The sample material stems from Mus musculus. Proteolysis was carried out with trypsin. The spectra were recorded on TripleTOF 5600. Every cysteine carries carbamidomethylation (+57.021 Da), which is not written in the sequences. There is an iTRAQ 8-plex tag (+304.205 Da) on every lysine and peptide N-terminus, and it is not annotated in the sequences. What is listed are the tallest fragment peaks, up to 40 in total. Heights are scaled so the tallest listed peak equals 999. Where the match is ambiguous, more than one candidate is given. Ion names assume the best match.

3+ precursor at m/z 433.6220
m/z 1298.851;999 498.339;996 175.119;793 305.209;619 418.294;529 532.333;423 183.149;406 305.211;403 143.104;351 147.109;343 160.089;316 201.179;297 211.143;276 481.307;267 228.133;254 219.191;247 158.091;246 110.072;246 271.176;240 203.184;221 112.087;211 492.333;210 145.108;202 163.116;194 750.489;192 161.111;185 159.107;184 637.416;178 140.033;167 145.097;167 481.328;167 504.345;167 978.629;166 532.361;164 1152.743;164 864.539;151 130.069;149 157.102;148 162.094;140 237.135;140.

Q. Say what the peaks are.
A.
175.119 → y1
498.339 → y4
418.294 → b1
532.333 → b2
158.091 → y1-NH3
271.176 → y2-NH3
481.307 → y4-NH3
637.416 → y5-NH3
750.489 → y6-NH3
864.539 → y7-NH3
504.345 → a2
1298.851 → precursor
112.087 → imm R-NH3
305.211 → whole tag

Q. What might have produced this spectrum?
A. LNIRPLLR (99%)

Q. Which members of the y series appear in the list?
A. y1 and y4.